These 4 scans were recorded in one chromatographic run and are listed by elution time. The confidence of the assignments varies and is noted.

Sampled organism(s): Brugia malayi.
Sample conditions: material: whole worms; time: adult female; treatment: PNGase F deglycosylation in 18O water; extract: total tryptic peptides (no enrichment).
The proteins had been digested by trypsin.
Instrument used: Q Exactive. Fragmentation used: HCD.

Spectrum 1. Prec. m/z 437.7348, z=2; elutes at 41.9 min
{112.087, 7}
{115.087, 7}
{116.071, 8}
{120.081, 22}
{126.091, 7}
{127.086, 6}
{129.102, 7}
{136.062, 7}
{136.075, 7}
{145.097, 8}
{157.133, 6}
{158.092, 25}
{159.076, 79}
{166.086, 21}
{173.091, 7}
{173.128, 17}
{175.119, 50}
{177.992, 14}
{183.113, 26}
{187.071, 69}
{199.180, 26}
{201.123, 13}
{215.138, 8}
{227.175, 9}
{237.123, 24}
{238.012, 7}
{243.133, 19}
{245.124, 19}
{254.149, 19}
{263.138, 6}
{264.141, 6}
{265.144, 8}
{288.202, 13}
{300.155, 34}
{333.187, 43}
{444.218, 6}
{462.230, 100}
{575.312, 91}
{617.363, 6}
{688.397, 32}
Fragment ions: 462.230: y4; 575.312: y5; 159.076: a2; 187.071: b2; 175.119: y1; 333.187: y3; 300.155: b3; 688.397: y6; 199.180: int. LL-CO; 158.092: y1-NH3; 245.124: y2-NH3; 243.133: int. LE; 227.175: int. LL; 215.138: int. LE-CO; 112.087: immonium R-NH3; 444.218: y4-H2O
Peptide: DALLEASR (good, 90%)

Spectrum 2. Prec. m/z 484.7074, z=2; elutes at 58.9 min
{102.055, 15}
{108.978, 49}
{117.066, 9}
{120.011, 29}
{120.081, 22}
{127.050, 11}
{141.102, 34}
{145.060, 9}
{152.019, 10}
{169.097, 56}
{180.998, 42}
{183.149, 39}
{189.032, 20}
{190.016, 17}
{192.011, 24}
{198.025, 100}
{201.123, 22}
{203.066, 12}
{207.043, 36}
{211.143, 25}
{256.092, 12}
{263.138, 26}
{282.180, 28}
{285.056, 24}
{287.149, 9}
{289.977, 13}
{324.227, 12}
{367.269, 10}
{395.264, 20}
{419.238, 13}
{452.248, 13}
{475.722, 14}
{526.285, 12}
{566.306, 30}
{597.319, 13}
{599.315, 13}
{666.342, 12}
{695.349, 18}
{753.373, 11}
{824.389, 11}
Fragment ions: no assignments
Peptide: unidentified

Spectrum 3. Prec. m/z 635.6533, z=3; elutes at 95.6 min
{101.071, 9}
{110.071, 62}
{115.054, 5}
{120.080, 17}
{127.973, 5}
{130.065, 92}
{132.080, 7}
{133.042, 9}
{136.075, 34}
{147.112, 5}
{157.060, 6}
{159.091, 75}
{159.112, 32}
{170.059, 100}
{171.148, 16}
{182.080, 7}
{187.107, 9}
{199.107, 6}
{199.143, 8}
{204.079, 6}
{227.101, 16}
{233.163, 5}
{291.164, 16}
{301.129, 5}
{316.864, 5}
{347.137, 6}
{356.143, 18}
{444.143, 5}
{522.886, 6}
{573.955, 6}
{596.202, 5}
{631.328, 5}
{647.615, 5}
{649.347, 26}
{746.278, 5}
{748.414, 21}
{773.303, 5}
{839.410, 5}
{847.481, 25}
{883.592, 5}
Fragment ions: 159.091: immonium W; 159.112: a2; 649.347: y7; 847.481: y9; 748.414: y8; 356.143: int. PEE; 291.164: y3; 187.107: b2; 133.042: immonium C(cam); 347.137: b3; 147.112: y1; 773.303: b7
Peptide: SVC[Carbamidomethyl]APEEWVVVSSAIGSK (good, 90%)

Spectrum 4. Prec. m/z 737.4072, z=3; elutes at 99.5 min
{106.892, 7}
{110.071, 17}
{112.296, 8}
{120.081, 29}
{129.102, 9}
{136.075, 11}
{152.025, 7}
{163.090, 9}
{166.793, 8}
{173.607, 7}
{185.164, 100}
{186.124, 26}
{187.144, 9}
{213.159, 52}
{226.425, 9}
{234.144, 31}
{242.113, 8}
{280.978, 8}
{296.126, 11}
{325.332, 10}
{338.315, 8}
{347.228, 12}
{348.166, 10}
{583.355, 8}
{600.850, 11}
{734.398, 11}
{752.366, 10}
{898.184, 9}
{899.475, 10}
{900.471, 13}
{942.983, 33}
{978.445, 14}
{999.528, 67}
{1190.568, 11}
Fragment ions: 185.164: a2; 999.528: y18++; 213.159: b2; 942.983: y17++; 234.144: y2; 120.081: immonium F; 110.071: immonium H; 347.228: y3; 899.475: y16++; 129.102: y1-H2O
Peptide: IVISNAFIDLHEVPESVISK (good, 90%)